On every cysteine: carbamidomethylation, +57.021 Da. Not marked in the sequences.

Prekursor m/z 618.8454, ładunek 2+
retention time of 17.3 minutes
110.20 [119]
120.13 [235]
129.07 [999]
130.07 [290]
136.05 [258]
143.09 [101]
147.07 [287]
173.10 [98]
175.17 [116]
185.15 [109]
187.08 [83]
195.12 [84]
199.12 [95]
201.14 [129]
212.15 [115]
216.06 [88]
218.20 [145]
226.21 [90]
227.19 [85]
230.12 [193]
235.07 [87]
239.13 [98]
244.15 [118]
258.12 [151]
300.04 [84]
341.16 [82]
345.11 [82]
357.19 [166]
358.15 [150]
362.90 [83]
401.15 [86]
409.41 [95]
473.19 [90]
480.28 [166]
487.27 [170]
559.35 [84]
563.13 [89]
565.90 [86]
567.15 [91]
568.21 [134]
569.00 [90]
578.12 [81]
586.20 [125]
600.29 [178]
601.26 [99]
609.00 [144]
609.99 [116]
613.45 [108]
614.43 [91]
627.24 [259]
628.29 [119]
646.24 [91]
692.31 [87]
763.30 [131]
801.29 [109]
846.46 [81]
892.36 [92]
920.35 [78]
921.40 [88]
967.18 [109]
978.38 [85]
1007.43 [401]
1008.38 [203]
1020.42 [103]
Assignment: TKDEYLGLVAK 0.99
Mods: none
Calculated monoisotopic mass: 1235.6762 Da
Matched intensity: 38%
Backbone bonds with an ion: 8 of 10
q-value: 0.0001
Stretches of unproven order: T1-K2, G7-L8
Ions assigned:
  129.07 y1-H2O
  1007.43 y9
  147.07 y1
  136.05 immonium Y
  1008.38 y9 M+1
  230.12 b2
  600.29 y6
  487.27 y5
  218.20 y2
  763.30 y7
  244.15 y5^2
  212.15 b2-H2O
  892.36 y8
  345.11 b3
  920.35 b8

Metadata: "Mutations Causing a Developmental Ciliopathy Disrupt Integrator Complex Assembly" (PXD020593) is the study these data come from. Species listed for the study: Drosophila melanogaster and Homo sapiens. Enzyme used for proteolysis: trypsin. Mass spectrometer used: Orbitrap Fusion. Expect fragment mass errors of up to 0.5 m/z.